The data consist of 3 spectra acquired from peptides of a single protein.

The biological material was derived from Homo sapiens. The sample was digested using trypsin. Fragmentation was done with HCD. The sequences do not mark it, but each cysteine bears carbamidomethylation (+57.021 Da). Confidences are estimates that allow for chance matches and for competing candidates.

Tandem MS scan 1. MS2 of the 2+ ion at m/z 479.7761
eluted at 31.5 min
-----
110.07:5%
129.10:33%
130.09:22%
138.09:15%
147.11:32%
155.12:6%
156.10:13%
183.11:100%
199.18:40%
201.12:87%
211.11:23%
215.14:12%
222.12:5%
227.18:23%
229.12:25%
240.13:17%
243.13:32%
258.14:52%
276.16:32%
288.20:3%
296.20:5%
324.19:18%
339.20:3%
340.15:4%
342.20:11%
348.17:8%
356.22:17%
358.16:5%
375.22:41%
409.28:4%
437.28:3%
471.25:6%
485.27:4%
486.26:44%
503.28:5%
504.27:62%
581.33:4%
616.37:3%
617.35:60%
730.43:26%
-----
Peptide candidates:
* EVLLEVQ(+0.98)K: 99%
Fragment ions: 147.11: y1, 276.16: y2, 375.22: y3, 504.27: y4, 617.35: y5, 730.43: y6, 229.12: b2, 342.20: b3, 129.10: y1-H2O, 130.09: y1-NH3, 258.14: y2-H2O, 486.26: y4-H2O, 211.11: b2-H2O, 324.19: b3-H2O, 437.28: b4-H2O, 201.12: a2, 199.18: int LL-CO, 215.14: int LE-CO, 227.18: int LL, 243.13: int LE, 340.15: int EVQ(+0.98)-H2O, 356.22: int LLE, 358.16: int EVQ(+0.98), 471.25: int LEVQ(+0.98)

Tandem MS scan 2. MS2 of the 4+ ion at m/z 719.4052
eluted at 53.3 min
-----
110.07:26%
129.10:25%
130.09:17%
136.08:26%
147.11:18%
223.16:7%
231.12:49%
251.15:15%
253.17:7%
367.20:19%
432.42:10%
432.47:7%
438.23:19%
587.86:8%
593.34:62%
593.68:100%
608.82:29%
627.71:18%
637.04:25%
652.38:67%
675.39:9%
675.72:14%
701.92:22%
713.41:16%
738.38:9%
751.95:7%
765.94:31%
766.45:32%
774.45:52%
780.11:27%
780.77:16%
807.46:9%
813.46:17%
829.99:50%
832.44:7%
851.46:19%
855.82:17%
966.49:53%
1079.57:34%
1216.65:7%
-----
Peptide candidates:
* LRFFREVLLEVQKHLDLSNVAGYK: 99%
Fragment ions: 147.11: y1, 367.20: y3, 438.23: y4, 738.38: y7, 851.46: y8, 966.49: y9, 1079.57: y10, 608.82: y11^2, 587.86: b9^2, 652.38: b10^2, 701.92: b11^2, 765.94: b12^2, 829.99: b13^2, 637.04: b15^3, 675.39: b16^3, 780.11: b19^3, 855.82: b22^3, 129.10: y1-H2O, 130.09: y1-NH3, 253.17: b2-NH3, 832.44: b6-NH3, 223.16: int HL-CO, 251.15: int HL, 110.07: Imm-H, 136.08: Imm-Y, 675.72: b16^3+i, 766.45: b12^2+i

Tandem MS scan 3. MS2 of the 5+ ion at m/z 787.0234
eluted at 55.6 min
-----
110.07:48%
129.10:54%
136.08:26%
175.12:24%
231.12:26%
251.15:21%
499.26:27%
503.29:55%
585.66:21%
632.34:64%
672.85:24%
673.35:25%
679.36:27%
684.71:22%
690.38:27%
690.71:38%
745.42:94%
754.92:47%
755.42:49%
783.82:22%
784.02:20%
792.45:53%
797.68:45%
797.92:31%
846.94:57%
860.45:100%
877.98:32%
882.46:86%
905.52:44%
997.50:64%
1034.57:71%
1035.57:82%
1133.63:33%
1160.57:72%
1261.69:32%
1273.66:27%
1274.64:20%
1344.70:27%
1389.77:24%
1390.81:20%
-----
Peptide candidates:
* FFREVLLEVQKHLDLSNVAGYKAIYHDLEQSIR: 99%
Fragment ions: 175.12: y1, 503.29: y4, 632.34: y5, 745.42: y6, 860.45: y7, 997.50: y8, 499.26: y8^2, 1160.57: y9, 1273.66: y10, 1344.70: y11, 672.85: y11^2, 846.94: y14^2, 882.46: y15^2, 679.36: b5, 792.45: b6, 905.52: b7, 1034.57: b8, 1133.63: b9, 1261.69: b10, 1389.77: b11, 877.98: b14^2, 585.66: b14^3, 690.38: b17^3, 754.92: b12-H2O^2, 755.42: b12-NH3^2, 251.15: int HL, 110.07: Imm-H, 136.08: Imm-Y, 673.35: y11^2+i, 690.71: b17^3+i, 1035.57: b8+i

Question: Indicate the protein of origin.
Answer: Protein kinase C and casein kinase substrate in neurons protein 2 (PACSIN2, Q9UNF0).

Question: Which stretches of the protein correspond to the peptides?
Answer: LRFFREVLLEVQKHLDLSNVAGYK (241-264), FFREVLLEVQKHLDLSNVAGYKAIYHDLEQSIR (243-275), EVLLEVQK (246-253).

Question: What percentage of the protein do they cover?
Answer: covered=35; length=486 residues; coverage=7%